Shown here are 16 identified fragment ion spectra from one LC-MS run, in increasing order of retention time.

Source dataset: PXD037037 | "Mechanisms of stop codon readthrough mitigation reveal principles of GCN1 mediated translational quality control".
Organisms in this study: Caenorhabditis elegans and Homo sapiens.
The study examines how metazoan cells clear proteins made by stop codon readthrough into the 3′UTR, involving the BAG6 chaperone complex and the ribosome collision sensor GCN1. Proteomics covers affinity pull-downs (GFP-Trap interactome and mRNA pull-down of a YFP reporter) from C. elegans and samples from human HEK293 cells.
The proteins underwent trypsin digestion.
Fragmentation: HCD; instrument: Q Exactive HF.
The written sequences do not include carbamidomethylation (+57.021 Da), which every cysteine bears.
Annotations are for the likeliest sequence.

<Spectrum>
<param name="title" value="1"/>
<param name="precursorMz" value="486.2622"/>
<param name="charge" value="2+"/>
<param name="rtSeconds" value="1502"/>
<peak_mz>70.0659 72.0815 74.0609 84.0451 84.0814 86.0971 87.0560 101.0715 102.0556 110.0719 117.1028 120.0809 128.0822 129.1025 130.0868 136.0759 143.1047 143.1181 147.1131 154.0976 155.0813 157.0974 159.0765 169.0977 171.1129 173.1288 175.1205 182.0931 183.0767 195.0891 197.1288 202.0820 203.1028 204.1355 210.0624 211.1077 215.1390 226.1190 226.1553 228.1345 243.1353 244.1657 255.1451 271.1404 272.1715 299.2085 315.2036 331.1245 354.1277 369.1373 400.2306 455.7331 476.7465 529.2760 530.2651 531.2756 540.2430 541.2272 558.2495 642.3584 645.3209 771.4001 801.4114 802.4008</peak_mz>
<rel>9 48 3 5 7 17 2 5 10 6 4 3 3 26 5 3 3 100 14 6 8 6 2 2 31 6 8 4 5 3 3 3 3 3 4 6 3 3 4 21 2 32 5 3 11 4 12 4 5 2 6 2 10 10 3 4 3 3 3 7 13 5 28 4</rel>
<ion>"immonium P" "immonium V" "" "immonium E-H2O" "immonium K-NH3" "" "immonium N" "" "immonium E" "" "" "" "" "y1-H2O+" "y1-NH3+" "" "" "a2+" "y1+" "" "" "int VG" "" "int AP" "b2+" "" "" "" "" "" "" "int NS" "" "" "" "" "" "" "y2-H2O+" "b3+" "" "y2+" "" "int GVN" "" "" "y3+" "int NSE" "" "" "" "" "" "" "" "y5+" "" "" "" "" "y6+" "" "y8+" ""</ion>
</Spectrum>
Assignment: AVGVNSEAPK
Confidence: secure, 99%
Next best: -

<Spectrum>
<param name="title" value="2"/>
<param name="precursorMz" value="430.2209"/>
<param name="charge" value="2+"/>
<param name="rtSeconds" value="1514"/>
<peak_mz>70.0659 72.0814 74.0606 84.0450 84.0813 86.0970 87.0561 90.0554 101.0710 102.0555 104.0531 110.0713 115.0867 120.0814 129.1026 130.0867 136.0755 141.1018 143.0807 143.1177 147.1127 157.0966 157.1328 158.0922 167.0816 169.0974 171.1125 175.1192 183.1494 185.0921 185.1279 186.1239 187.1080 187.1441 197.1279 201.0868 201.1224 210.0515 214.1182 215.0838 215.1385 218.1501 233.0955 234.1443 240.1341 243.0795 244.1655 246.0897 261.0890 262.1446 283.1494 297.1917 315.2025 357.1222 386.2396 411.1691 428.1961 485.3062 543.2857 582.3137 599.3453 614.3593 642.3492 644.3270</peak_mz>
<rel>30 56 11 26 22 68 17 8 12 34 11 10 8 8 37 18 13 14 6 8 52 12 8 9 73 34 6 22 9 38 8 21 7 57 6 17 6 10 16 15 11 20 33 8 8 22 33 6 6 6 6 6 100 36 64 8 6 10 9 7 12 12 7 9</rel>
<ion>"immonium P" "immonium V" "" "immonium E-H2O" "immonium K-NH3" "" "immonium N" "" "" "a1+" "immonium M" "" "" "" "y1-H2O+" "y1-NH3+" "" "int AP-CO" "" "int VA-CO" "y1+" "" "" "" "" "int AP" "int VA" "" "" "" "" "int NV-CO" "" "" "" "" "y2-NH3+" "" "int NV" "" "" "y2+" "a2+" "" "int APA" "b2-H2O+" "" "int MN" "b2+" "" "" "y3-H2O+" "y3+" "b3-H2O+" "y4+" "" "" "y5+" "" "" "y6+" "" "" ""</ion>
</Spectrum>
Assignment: EMNVAPAK
Confidence: secure, 99%
Next best: -

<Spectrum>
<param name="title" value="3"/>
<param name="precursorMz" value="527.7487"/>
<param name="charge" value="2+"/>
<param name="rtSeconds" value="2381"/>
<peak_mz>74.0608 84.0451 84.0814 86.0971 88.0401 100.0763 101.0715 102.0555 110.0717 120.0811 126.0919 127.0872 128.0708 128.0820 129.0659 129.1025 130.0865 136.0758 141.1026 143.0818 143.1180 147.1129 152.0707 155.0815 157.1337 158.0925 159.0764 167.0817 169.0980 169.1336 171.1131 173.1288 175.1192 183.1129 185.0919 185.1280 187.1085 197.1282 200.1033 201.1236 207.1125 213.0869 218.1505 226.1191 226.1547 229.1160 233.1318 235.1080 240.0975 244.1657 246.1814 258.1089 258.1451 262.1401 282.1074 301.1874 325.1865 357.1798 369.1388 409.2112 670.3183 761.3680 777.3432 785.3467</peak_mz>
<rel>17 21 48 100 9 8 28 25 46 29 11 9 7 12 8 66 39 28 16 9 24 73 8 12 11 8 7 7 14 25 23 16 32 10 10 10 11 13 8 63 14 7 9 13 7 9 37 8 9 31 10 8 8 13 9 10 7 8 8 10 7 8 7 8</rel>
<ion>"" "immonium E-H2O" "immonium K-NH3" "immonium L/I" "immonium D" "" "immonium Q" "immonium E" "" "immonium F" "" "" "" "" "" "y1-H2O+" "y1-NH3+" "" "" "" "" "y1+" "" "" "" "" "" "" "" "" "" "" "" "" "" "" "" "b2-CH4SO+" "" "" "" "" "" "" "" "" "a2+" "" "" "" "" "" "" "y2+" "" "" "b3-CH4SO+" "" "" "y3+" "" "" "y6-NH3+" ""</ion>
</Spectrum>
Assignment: M[+15.9949]LQEQFDK
Confidence: probable, 90%
Next best: -

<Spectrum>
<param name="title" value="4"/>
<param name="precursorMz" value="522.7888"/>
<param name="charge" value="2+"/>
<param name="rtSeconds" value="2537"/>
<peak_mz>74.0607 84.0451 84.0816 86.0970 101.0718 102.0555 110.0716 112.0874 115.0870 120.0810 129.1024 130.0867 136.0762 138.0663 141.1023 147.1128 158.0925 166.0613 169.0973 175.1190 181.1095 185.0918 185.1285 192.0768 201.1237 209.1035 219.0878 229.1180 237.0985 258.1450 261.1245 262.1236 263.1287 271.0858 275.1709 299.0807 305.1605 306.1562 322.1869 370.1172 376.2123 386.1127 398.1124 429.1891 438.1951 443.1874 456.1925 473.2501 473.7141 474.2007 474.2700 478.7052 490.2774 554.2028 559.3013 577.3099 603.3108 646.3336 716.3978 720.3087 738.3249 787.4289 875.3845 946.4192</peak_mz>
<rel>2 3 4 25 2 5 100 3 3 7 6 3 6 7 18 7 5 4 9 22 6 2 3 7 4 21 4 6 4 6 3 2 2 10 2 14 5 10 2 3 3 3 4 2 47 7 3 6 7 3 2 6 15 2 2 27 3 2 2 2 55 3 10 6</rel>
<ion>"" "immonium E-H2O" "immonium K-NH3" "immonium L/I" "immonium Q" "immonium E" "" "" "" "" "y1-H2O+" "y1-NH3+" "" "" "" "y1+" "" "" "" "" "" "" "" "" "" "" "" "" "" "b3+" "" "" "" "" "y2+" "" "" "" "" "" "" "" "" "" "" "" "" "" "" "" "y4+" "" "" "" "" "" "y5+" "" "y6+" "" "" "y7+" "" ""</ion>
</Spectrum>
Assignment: SGIALEAQQK
Confidence: probable, 90%
Next best: -

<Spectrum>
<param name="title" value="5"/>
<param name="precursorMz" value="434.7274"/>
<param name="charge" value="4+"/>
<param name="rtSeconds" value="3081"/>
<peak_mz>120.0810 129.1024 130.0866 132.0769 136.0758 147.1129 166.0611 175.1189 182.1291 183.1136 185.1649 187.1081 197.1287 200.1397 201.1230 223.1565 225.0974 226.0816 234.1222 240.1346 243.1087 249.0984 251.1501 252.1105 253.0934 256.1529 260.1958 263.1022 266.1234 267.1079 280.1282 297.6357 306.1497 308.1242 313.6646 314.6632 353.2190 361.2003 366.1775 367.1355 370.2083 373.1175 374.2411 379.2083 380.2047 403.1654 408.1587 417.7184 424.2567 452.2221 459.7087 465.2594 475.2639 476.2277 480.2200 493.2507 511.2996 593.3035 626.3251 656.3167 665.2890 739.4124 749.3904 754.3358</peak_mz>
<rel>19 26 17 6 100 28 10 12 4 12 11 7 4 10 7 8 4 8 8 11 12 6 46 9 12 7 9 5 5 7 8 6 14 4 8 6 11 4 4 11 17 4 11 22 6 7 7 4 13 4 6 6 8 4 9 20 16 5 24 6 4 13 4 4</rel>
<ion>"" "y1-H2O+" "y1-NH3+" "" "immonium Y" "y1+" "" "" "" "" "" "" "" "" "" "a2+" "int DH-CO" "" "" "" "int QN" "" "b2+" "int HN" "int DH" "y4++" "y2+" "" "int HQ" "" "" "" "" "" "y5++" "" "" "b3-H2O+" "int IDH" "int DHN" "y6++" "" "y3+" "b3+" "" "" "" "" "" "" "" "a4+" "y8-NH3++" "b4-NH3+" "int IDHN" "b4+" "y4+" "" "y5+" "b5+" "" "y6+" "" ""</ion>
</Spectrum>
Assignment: LHQNYNQVIDHNLK
Confidence: secure, 99%
Next best: -

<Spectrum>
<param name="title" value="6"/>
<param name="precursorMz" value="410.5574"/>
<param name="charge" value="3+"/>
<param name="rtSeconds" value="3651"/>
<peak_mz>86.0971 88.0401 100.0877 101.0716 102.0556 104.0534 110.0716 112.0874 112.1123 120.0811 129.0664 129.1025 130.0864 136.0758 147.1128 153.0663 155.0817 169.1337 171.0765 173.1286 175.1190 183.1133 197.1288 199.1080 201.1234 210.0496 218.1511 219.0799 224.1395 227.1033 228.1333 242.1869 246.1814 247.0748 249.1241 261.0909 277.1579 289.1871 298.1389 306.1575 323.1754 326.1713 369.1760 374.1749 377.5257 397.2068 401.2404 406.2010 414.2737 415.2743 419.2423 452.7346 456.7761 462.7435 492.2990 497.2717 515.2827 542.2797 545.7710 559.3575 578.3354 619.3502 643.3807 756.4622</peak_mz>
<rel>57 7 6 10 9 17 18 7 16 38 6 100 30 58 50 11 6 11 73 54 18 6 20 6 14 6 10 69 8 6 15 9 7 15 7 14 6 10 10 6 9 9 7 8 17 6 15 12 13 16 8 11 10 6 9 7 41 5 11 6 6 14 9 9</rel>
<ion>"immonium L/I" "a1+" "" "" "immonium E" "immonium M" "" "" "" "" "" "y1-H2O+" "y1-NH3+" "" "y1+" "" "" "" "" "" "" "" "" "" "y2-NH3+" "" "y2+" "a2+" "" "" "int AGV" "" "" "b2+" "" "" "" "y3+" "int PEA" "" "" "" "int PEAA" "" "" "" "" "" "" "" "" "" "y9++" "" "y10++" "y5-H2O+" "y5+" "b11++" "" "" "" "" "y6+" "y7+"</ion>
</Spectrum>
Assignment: DMAGVLKPEAAK
Confidence: secure, 99%
Next best: -

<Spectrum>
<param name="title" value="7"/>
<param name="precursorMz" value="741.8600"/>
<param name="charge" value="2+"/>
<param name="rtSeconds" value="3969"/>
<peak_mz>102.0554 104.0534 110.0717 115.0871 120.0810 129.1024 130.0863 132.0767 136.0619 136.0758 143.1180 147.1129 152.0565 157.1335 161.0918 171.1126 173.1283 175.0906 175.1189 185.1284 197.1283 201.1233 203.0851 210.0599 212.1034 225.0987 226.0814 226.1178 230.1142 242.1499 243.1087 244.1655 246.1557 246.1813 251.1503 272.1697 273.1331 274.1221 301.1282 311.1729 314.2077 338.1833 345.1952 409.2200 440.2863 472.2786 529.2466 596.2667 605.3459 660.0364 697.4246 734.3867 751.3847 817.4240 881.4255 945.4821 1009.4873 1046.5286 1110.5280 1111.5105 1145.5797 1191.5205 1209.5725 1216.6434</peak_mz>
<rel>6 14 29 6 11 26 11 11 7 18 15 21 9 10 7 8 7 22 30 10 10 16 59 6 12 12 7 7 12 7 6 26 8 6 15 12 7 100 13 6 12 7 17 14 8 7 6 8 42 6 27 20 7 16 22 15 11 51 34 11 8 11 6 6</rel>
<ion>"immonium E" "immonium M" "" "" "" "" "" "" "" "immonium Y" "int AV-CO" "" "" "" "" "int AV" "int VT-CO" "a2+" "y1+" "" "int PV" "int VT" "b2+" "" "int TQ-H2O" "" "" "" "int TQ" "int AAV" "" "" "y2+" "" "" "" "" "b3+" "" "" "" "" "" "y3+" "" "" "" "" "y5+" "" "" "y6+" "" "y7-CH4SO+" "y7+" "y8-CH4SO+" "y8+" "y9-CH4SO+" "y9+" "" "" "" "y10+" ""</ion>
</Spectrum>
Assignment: MAAVTQM[+15.9949]EPVYAR
Confidence: secure, 99%
Next best: -

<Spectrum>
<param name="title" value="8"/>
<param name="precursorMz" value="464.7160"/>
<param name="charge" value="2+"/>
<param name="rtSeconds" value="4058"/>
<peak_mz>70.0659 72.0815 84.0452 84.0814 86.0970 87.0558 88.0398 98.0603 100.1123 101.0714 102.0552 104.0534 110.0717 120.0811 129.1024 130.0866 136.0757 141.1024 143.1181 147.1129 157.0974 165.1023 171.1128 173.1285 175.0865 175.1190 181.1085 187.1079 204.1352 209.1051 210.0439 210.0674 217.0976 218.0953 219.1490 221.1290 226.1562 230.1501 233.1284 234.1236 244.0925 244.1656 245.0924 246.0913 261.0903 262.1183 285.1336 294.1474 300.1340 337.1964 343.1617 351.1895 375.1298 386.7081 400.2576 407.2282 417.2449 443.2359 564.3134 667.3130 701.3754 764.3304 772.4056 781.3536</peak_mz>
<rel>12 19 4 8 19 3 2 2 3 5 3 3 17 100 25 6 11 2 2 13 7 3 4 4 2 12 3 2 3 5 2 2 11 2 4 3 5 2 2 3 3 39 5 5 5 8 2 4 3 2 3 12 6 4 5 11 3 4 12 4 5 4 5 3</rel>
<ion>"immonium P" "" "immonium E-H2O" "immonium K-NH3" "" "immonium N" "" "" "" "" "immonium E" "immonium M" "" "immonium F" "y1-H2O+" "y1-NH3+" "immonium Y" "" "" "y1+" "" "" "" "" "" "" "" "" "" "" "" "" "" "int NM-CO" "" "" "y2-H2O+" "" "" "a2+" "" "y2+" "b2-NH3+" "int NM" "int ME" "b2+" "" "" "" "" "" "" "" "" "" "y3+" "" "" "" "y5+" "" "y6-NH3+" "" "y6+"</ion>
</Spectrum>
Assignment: FNMEYPK
Confidence: secure, 98%
Next best: -

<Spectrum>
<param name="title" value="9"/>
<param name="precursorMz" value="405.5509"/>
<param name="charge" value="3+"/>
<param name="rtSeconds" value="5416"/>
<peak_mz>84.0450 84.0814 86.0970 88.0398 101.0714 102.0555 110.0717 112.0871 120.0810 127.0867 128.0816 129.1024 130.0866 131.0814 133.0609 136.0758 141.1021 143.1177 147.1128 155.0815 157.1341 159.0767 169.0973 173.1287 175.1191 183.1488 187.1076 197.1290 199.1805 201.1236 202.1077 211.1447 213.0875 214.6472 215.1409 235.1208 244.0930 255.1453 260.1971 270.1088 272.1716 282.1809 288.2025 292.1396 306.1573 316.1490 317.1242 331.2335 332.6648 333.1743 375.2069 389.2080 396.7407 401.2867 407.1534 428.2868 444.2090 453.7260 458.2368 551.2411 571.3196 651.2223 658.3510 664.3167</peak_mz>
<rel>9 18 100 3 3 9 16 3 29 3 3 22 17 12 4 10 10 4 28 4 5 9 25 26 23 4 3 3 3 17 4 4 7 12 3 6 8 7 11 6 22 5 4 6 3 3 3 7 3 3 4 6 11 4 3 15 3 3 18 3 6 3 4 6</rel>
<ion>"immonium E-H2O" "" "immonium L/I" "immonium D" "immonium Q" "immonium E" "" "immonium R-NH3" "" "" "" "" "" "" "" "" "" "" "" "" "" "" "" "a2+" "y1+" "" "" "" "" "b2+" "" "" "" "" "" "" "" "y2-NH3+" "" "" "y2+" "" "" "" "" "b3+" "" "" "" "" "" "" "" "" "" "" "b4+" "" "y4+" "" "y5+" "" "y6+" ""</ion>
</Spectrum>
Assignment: SLDQLSLGEPR
Confidence: secure, 99%
Next best: -

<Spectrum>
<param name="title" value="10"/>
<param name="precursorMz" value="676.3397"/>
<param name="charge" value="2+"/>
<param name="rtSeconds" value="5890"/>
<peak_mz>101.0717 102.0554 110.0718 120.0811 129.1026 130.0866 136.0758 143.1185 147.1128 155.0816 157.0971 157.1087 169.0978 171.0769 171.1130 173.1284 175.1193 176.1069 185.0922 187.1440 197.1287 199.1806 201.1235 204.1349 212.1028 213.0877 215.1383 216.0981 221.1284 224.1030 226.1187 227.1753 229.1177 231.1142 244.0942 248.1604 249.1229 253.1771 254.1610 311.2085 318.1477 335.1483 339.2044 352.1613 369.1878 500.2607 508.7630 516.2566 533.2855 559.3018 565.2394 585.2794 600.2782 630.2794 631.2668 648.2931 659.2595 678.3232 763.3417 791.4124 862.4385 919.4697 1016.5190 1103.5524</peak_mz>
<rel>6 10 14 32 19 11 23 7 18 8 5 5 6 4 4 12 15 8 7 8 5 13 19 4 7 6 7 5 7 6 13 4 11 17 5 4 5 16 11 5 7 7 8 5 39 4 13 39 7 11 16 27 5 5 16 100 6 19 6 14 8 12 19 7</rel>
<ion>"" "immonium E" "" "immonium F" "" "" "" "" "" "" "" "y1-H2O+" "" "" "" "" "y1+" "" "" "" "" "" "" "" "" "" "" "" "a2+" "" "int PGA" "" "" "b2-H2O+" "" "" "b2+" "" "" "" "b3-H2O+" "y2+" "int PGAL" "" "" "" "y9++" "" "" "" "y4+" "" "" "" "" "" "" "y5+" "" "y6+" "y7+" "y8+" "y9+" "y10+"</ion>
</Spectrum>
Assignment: FTSPGALITECR
Confidence: secure, 99%
Next best: -

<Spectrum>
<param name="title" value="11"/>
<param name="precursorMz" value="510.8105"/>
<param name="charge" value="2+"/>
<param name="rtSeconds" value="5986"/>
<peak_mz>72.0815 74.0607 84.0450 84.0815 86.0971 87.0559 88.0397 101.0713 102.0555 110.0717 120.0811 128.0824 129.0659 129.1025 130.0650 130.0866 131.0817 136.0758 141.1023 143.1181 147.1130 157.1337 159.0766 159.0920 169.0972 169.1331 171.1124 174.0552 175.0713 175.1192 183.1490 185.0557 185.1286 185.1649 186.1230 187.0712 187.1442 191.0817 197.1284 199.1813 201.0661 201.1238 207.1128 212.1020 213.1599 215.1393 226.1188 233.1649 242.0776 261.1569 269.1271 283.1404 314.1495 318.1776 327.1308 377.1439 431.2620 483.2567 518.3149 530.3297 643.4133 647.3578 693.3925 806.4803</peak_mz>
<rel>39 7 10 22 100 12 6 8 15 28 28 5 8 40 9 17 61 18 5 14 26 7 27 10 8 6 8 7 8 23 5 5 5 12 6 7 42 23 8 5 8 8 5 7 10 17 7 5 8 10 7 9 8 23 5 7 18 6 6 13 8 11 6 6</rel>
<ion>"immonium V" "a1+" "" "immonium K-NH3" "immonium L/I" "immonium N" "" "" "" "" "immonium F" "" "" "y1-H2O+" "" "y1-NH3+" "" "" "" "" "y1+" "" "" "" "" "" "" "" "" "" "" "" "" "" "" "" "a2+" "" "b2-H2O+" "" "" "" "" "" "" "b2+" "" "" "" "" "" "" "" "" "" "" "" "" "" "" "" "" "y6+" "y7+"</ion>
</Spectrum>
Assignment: TLIFVNSVK
Confidence: probable, 90%
Next best: -

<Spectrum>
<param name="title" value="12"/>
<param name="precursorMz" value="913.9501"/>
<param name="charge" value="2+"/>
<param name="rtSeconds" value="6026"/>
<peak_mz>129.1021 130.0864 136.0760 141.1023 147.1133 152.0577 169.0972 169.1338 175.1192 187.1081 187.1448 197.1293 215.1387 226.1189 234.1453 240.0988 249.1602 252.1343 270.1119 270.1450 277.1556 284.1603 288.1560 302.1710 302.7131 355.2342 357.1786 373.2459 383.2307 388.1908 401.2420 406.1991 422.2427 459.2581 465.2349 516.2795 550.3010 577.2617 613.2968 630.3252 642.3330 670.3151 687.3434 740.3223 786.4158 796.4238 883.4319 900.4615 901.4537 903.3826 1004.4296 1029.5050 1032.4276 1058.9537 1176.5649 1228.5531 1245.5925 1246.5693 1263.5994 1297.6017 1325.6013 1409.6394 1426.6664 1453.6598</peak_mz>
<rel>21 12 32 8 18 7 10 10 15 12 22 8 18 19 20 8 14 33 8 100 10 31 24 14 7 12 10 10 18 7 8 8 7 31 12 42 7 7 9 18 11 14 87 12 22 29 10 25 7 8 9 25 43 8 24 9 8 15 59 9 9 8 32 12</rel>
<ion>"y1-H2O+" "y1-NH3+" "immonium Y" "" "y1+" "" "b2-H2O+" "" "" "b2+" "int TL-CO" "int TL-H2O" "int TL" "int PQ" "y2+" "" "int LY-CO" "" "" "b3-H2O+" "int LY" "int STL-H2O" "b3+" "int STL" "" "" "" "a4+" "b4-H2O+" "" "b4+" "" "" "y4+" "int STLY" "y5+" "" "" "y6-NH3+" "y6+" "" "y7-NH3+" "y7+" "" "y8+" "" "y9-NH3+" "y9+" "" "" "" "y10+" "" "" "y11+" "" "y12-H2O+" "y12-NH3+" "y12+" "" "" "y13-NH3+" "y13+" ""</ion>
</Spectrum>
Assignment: VSTLYSFENVGNGPQSK
Confidence: secure, 99%
Next best: -

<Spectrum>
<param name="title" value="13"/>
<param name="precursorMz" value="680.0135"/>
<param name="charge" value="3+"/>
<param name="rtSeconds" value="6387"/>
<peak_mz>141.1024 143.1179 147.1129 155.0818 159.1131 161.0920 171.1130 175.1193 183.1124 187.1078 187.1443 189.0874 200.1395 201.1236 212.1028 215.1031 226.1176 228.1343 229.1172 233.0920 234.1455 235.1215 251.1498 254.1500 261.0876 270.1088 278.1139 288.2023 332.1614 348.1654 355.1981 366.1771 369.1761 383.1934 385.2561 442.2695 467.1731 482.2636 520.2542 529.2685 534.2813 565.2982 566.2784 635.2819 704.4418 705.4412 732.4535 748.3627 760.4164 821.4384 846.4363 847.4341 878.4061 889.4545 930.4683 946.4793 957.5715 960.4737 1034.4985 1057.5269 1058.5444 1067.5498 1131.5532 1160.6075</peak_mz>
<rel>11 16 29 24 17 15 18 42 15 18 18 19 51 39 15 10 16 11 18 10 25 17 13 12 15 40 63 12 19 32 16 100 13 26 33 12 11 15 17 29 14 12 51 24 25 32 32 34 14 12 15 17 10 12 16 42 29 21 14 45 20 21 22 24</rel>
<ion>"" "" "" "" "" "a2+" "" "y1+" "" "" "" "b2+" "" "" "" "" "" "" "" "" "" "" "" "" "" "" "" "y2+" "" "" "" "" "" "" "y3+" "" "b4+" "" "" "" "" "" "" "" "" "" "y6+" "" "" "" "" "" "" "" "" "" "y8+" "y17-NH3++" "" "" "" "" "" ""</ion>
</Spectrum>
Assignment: TSYDVEVADTPQPHIPIR
Confidence: probable, 90%
Next best: -

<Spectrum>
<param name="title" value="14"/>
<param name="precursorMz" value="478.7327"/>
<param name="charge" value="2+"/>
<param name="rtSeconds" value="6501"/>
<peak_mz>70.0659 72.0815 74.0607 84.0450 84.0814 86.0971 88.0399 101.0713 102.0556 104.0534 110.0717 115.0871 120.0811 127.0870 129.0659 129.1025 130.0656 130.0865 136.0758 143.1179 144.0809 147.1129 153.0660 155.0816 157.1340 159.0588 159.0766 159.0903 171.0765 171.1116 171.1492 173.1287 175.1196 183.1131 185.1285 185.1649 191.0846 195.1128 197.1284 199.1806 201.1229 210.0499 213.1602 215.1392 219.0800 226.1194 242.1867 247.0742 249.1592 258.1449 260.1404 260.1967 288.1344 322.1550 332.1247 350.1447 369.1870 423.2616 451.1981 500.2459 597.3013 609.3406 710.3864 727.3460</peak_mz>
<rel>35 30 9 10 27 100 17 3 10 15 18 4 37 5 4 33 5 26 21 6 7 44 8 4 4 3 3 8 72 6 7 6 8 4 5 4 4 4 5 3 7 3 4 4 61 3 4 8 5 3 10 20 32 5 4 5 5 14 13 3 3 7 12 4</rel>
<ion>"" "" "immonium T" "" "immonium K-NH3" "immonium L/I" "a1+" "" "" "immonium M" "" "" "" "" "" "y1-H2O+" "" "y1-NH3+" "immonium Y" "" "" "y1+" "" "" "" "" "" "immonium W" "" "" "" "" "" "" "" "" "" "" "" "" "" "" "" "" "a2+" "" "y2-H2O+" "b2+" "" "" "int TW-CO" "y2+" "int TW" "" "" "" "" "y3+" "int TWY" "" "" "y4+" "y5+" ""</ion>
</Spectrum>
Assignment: DMTWYLK
Confidence: secure, 98%
Next best: -

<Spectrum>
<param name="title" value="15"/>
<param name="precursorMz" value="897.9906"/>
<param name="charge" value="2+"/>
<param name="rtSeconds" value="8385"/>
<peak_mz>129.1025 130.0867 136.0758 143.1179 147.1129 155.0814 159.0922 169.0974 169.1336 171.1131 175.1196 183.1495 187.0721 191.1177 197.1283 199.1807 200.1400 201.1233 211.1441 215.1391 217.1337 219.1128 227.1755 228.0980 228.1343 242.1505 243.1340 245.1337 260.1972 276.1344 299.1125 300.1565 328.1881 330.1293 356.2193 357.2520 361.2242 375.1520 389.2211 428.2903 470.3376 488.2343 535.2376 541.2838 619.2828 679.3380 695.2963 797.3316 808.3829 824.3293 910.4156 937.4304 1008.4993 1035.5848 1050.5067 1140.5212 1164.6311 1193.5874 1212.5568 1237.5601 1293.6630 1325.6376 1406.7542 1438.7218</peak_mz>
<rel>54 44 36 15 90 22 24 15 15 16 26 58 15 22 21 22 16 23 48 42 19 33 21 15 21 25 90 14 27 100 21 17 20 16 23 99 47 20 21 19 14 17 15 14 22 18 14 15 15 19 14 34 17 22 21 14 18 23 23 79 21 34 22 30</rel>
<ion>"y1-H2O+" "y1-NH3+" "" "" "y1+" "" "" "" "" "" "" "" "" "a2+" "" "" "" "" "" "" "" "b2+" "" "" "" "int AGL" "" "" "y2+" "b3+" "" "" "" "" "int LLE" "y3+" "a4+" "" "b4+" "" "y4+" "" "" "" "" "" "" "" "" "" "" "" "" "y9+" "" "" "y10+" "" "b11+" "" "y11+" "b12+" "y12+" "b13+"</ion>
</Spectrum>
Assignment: FAGLLEEGHEELLPIK
Confidence: secure, 99%
Next best: -
Likely co-fragmented peptide: VGTGPFPTELFDSDGEK [z=2] - y5+ (535.2376); y7+ (797.3316); y8+ (910.4156); y11+ (1237.5601)

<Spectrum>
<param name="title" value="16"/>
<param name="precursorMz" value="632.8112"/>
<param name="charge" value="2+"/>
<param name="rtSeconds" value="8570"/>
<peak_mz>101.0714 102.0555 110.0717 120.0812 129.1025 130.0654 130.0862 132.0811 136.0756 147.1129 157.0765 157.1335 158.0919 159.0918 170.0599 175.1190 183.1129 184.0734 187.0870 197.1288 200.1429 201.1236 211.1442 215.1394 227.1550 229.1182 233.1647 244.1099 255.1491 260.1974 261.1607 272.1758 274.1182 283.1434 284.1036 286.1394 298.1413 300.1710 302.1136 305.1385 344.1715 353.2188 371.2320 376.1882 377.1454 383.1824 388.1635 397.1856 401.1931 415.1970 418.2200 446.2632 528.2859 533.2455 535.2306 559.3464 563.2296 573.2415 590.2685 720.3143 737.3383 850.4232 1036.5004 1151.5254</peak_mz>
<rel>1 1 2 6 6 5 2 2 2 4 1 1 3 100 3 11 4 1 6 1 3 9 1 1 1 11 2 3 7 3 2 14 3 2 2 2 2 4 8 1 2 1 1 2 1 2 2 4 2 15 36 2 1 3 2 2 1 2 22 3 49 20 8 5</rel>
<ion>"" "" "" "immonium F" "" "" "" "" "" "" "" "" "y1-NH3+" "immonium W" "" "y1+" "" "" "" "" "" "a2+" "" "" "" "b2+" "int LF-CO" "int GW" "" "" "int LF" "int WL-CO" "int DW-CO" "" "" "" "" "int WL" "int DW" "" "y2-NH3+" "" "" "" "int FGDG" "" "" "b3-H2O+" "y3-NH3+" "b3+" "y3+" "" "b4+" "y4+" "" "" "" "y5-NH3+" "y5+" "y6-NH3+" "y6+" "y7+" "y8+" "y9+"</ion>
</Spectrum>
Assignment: LDWLFGDGWR
Confidence: secure, 99%
Next best: -